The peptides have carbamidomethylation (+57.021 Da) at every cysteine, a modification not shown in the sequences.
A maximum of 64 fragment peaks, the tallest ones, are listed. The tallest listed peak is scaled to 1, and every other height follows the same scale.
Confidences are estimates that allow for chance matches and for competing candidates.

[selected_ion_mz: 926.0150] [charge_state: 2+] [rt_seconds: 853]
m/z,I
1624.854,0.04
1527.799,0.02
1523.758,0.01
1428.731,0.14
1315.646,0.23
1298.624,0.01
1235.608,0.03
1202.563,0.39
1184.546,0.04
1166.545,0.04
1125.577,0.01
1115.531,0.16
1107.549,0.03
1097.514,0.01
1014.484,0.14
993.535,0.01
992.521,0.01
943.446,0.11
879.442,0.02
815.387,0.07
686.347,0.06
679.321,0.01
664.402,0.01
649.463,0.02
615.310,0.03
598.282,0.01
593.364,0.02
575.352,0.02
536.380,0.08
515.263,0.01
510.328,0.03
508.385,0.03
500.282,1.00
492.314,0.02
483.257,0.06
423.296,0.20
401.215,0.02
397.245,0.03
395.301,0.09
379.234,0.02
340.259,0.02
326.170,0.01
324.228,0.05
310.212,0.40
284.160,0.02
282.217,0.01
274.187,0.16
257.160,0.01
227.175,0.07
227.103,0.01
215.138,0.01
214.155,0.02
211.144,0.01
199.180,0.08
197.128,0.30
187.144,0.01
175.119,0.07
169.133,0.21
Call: LLPVLLSTAQEADPEVR
Conf.: secure
Chemical formula: C82H139N21O27 | Calculated monoisotopic mass: 1850.0149 Da | Cleavages seen: 14 of 16 | Measured neutral mass: 1850.015 Da | Order not shown by the fragments: P14-E15
Fragment matches: 169.133 is PV-CO internal; 175.119 is y1; 197.128 is PV internal; 199.180 is a2; 211.144 is LP internal; 227.103 is PE internal; 227.175 is b2; 257.160 is y2-NH3; 274.187 is y2; 310.212 is LPV internal; 324.228 is b3; 326.170 is PEV internal; 395.301 is a4; 423.296 is b4; 483.257 is y4-NH3; 500.282 is y4; 508.385 is a5; 510.328 is PVLLS internal; 536.380 is b5; 598.282 is y5-NH3; 615.310 is y5; 649.463 is b6; 686.347 is y6; 815.387 is y7; 943.446 is y8; 1014.484 is y9; 1097.514 is y10-H2O; 1115.531 is y10; 1184.546 is y11-H2O; 1202.563 is y11; 1298.624 is y12-NH3; 1315.646 is y12; 1428.731 is y13; 1527.799 is y14; 1624.854 is y15

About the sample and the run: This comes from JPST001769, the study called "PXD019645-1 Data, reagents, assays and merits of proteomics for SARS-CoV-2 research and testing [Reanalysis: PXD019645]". Proteins were proteolysed with trypsin. Measurements were performed with Orbitrap Fusion Lumos as the instrument.